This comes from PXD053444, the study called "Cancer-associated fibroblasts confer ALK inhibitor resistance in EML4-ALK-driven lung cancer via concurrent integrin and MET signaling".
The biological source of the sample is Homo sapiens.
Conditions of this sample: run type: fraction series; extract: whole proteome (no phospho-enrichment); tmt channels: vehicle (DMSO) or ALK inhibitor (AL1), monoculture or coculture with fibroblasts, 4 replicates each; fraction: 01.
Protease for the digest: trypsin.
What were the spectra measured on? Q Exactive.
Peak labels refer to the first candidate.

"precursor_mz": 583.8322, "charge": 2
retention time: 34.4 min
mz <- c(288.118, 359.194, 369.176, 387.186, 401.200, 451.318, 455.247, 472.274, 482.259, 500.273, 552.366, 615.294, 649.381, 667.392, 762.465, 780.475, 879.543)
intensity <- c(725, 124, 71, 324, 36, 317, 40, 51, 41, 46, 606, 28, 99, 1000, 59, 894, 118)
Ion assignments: 451.318 y1+, 552.366 y2+, 667.392 y3+, 780.475 y4+, 879.543 y5+, 288.118 b3+, 387.186 b4+, 500.273 b5+, 615.294 b6+, 649.381 y3-H2O+, 762.465 y4-H2O+, 369.176 b4-H2O+, 482.259 b5-H2O+, 472.274 a5+
Candidate: ETGVLDTK(tmtpro), moderate; alternatively ETGVDLTK(tmtpro), very weak
Two adjacent residues could be the other way round.
Precursor neutral mass: 1165.650 Da